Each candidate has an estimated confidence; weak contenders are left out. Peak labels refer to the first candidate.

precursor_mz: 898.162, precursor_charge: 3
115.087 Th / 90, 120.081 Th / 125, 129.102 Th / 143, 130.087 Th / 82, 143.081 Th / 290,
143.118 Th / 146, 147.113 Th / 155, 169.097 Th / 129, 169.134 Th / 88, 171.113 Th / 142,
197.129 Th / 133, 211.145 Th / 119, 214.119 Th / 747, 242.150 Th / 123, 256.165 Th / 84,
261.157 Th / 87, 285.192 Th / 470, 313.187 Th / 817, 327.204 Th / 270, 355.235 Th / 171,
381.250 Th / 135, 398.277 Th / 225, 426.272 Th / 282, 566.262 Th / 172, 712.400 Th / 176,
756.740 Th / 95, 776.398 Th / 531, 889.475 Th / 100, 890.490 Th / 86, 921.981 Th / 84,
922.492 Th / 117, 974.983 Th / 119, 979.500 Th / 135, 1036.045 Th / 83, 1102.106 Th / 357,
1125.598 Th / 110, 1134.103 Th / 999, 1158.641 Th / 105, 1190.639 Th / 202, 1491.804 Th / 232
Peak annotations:
147.11 y1 +K
261.16 y2 +N
566.26 y5 +SAM[+15.9949]
776.40 y7 +PI
889.48 y8 +L
921.98 y16²⁺
979.50 y17²⁺ +D
1036.05 y18²⁺ +L
1134.10 y20²⁺ +PV
1190.64 y21²⁺ +L
143.08 b2 +AA
214.12 b3 +A
313.19 b4 +V
426.27 b5 +L
129.10 y1-H2O
130.09 y1-NH3
712.40 y7-CH4SO
1102.11 y20-CH4SO²⁺
1125.60 y20-NH3²⁺
1158.64 y21-CH4SO²⁺
115.09 a2
285.19 a4
398.28 a5
143.12 int AV-CO
169.13 int PV-CO
171.11 int AV
197.13 int PV
211.15 int LP
242.15 int AAV
355.24 int AAVL
381.25 int AVLP
Matches:
1. AAAVLPVLDLAQRQNGWLPISAM[+15.9949]NK	very high
Calculated mass: 2691.4530 Da
Explained intensity: 86%
Bonds covered: 12 of 24
Protein's organism: Homo sapiens
Precursor neutral mass: 2691.464 Da

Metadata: The sample was taken from Homo sapiens. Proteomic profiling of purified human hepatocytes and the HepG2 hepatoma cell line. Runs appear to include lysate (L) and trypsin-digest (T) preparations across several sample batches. The sample: method: Q Exactive, LC-MS/MS. Proteins were cut into peptides with trypsin. Fragmentation was done with HCD.